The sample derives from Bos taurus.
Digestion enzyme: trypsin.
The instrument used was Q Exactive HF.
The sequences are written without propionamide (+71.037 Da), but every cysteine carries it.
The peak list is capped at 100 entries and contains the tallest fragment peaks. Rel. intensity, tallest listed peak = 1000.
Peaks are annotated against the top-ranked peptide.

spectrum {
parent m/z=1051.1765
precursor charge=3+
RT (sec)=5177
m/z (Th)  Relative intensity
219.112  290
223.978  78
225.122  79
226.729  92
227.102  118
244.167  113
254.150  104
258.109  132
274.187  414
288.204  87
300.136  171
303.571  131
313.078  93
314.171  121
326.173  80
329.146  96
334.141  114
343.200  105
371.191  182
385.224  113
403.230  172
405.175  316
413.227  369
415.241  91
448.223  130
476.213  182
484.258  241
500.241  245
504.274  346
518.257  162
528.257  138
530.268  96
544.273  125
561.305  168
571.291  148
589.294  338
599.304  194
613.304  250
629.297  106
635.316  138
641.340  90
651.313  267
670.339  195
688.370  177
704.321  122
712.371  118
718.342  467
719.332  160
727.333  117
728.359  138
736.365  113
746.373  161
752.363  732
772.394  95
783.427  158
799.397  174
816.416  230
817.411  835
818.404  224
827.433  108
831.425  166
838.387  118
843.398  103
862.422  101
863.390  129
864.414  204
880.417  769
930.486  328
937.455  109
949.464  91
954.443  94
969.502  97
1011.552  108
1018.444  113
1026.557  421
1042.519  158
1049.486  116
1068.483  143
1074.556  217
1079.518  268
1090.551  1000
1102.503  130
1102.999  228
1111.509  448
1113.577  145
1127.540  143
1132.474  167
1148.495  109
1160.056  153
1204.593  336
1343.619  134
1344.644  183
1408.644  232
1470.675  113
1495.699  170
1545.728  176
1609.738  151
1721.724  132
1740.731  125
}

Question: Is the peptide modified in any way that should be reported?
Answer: Yes, it has oxidation on M19 and oxidation on M25.

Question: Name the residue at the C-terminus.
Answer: The residue is arginine (R).

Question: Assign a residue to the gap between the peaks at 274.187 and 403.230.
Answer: The peaks are 129.043 apart, matching glutamate (E) with residue mass 129.043.

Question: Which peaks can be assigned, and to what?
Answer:
274.187  y2 +VR
403.230  y3 +E
504.274  y4 +T
651.313  y5 +M[Oxidation]
752.363  y6 +T
880.417  y7 +Q
1090.551  y9 +PI
1204.593  y10 +N
1408.644  y12 +GM[Oxidation]
1495.699  y13 +S
1609.738  y14 +N
1111.509  y20++
219.112  b2 +AF
405.175  b4 +AD
476.213  b5 +A
589.294  b6 +L
718.342  b7 +E
817.411  b8 +V
930.486  b9 +I
385.224  y3-H2O
816.416  y7-CH4SO
862.422  y7-H2O
863.390  y7-NH3
1026.557  y9-CH4SO
1545.728  y14-CH4SO
1721.724  y15-NH3
1079.518  y20-CH4SO++
1102.503  y20-H2O++
1102.999  y20-NH3++
571.291  b6-H2O
799.397  b8-H2O
561.305  a6
258.109  int ADA
300.136  int PMA
314.171  int ALE
334.141  int FAD
343.200  int IQT
371.191  int ADAL
484.258  int PMALA
613.304  int PMALAE

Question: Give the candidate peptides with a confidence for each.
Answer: AFADALEVIPMALAENSGM[Oxidation]NPIQTM[Oxidation]TEVR
Assignment confidence: 99%
Other possibilities: none found

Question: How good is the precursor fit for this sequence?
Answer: Using the theoretical m/z of 1051.1751, one obtains an error of +1.3 ppm.